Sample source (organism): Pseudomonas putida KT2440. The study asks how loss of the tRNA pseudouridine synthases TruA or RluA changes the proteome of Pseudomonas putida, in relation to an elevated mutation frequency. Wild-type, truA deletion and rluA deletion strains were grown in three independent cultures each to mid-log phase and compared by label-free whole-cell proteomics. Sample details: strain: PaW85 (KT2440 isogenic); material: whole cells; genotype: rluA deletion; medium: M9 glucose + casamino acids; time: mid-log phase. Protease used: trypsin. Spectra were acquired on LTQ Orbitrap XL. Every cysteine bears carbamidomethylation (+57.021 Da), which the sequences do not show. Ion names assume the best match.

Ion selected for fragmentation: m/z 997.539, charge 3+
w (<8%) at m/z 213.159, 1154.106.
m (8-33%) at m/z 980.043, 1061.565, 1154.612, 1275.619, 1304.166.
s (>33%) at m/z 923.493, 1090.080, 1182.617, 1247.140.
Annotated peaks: 1182.617: y9; 923.493: y16++; 980.043: y17++ +L; 1061.565: y18++ +Y; 1090.080: y19++ +G; 1154.106: y20++ +Q; 1247.140: y22++ +EG; 213.159: b2 +VL; 1154.612: y20++ isotope
Candidate: VLATLEGQGYLPPAVVAELREGYEFLR
Confidence: 90%
Lower-ranked matches: -
Mods: none; Chemical formula: C138H216N34O40; Explained intensity: 92%; Source protein: Bifunctional glutamine synthetase adenylyltransferase/adenylyl-removing enzyme (glnE, Q88QZ4); Protein positions: 369-395; Protein's organism: Pseudomonas putida; Precursor neutral mass: 2989.595 Da; Order not shown by the fragments: V1-L2, A3-L5, E6-G7, P12-E18, L19-R27